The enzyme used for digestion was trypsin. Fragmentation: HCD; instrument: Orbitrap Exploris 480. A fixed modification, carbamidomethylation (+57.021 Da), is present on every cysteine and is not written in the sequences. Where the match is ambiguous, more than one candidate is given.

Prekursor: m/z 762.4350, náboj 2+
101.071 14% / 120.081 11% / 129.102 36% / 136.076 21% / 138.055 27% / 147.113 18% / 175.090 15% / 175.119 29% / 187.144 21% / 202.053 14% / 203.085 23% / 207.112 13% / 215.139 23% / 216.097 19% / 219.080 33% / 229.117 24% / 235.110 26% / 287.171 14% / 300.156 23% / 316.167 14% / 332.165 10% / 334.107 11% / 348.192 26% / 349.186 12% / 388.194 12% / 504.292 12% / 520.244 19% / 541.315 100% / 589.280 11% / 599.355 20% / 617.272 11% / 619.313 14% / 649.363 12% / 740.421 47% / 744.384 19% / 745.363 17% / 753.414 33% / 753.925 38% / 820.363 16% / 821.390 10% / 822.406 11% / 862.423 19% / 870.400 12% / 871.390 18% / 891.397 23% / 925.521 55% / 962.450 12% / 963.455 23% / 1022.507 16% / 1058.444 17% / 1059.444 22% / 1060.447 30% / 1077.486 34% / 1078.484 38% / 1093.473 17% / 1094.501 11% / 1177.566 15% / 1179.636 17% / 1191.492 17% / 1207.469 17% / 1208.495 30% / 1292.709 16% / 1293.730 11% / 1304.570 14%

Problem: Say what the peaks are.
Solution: 175.119 is y1+ +R, 925.521 is y9+, 541.315 is y10++ +R, 215.139 is b2+ +TI, 599.355 is b5+ +LDR, 753.414 is b7+ +PG, 1179.636 is b11+, 1292.709 is b12+ +I, 187.144 is a2+, 753.925 is precursor-NH3++, 101.071 is imm(Q)

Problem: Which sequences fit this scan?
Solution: TILDRPGANQLIGR (0.99)

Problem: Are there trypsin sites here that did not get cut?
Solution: Zero missed sites.